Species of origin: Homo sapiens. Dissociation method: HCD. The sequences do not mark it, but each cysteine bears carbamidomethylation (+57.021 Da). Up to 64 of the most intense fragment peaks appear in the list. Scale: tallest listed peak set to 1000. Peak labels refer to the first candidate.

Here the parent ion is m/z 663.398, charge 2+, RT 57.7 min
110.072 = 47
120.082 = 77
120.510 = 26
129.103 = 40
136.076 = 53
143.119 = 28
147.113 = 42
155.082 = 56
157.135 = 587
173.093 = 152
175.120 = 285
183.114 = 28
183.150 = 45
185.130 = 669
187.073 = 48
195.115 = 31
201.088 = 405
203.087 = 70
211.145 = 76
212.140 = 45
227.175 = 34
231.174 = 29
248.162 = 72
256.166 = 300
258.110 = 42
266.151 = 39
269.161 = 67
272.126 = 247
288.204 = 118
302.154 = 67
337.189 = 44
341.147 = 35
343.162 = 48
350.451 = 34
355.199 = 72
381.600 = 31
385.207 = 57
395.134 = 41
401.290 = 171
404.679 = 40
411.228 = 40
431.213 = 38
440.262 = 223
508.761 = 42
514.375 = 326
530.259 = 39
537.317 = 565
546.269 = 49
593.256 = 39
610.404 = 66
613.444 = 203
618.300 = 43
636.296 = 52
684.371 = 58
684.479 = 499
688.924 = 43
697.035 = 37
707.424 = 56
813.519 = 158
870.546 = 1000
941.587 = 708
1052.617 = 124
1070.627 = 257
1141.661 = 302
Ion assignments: y1 +R = 175.120, y2 +L = 288.204, y3 +L = 401.290, y4 +L = 514.375, y5 +V = 613.444, y6 +A = 684.479, y7 +E = 813.519, y8 +G = 870.546, y9 +A = 941.587, y10 +E = 1070.627, y11 +A = 1141.661, b2 +AL = 185.130, b3 +A = 256.166, b4 +E = 385.207, y10-18 = 1052.617, a2 = 157.135, int AE-28 = 173.093, int GE = 187.073, int AE = 201.088, int LL = 227.175, int EAG = 258.110, int AEA = 272.126
ID: ALAEAGEAVLLLR (confidence 0.99)
Modified residues: none; Elemental formula: C59H104N16O18; Explained intensity: 71%; Bonds covered: 11 of 12